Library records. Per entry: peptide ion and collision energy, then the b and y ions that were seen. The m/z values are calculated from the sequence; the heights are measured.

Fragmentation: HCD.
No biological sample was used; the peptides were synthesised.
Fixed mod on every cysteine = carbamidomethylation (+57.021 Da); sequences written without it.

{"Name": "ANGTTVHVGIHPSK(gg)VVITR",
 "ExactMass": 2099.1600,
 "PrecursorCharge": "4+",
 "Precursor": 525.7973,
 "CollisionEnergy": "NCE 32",
 "x": [507.3087,778.9547,639.0339,1013.6102,519.6389,710.4252,660.8909,389.2507,587.3875,186.0873,586.3442,488.3191,175.1190,620.0268,828.4888,879.0127,276.1666,575.8382,677.0482,757.3972,916.5574,829.5254,1320.7747,1150.6691],
 "relInt": [100,85,58,58,49,49,47,36,30,29,25,24,22,21,18,15,13,13,13,12,11,10,10,7],
 "annotation": ["y8^2","y13^2","y17^3","y8","y13^3","y12^2","y11^2","y3","y5","b2","y15^3","y4","y1","y16^3","y14^2","y15^2","y2","y9^2","y18^3","b14^2","y7","y6","y11","y9"]}

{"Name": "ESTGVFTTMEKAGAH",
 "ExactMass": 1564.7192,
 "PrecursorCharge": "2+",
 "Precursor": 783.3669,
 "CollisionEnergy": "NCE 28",
 "x": [156.0768,1092.5143,945.4459,675.3295,844.3982,284.1353,743.3505,375.1510,474.2195,483.2674,227.1139,624.8057,355.1725,612.3100,705.8321,1282.5984],
 "relInt": [100,61,30,26,22,19,16,13,13,13,9,9,8,8,7,6],
 "annotation": ["y1","y10","y9","y13^2","y8","y3","y7","b4","b5","y5","y2","y12^2","y4","y6","b14^2","b12"]}

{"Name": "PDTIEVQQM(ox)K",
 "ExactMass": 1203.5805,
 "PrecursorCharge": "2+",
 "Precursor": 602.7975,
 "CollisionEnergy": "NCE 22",
 "x": [778.3763,649.3338,992.5081,213.0870,550.2654,314.1347,556.2613,1107.5350,427.2187,891.4604,655.3297,422.2068,294.1482,496.7577,147.1128,783.3883,1058.4823],
 "relInt": [100,66,64,51,51,48,41,37,32,30,27,20,12,11,10,9,8],
 "annotation": ["y6","y5","y8","b2","y4","b3","b5","y9","b4","y7","b6","y3","y2","y8^2","y1","b7","b9"]}